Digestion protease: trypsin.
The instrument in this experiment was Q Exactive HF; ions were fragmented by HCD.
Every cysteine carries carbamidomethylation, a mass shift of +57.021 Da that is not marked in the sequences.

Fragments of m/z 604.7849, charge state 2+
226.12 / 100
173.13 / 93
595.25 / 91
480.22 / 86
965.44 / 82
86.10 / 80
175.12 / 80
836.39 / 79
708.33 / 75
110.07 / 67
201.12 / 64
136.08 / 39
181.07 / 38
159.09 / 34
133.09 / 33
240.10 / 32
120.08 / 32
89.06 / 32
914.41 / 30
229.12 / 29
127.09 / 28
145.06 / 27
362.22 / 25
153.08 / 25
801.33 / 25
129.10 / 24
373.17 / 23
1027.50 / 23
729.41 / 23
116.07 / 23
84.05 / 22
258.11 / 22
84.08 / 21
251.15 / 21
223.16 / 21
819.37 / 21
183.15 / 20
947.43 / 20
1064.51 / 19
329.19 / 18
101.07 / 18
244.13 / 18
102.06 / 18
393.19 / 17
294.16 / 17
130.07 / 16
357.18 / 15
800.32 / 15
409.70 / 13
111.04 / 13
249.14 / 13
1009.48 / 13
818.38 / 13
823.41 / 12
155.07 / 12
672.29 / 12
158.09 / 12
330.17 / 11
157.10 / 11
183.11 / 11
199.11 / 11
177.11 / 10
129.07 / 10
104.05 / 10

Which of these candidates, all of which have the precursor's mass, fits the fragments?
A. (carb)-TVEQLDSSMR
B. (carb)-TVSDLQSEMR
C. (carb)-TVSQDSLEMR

A fits best.

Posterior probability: 90%
Peak labels: b2-H2O = 226.12; y5 = 595.25; y4 = 480.22; y8 = 965.44; Imm-L/I = 86.10; y1 = 175.12; y7 = 836.39; y6 = 708.33; int. VE-CO = 201.12; int. EQ-H2O = 240.10; int. VE = 229.12; b1 = 145.06; b3 = 373.17; Imm-E-H2O = 84.05; int. EQ = 258.11; y7-NH3 = 819.37; y8-H2O = 947.43; y9 = 1064.51; Imm-Q = 101.07; b2 = 244.13; Imm-E = 102.06; y3 = 393.19; int. VEQ = 357.18; y7-H2O++ = 409.70; y7-H2O = 818.38; y1-NH3 = 158.09; Imm-M = 104.05